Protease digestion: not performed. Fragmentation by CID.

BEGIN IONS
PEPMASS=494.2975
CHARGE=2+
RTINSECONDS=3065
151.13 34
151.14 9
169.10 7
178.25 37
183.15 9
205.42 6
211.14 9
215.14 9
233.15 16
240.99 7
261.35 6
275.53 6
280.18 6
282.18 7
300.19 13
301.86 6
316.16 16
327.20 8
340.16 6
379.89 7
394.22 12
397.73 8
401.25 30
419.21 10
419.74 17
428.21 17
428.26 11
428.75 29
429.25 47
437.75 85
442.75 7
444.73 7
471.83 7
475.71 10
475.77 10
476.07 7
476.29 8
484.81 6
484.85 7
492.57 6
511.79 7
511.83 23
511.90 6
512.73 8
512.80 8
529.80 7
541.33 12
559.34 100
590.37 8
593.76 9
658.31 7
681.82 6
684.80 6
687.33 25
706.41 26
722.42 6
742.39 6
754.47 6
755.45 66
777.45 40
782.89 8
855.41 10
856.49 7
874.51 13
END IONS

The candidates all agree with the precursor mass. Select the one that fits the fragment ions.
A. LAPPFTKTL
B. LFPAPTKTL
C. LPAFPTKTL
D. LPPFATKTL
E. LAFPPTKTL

The answer is C.

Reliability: very strong, 99%
Marked peaks:
169.10: int PA
183.15: a2
211.14: b2
215.14: y2-H2O
233.15: y2
280.18: y5^2
282.18: b3
316.16: int PAF
327.20: int PTK
401.25: a4
419.74: b8-H2O^2
428.75: b8^2
429.25: b4
437.75: y8^2
541.33: y5-H2O
559.34: y5
706.41: y6
755.45: b7
777.45: y7
856.49: b8
874.51: y8
Likely interfering peptide: FPFHSAPAL (2+, m/z 493.76): y3 300.19, b6 687.33, y7 742.39, b8 855.41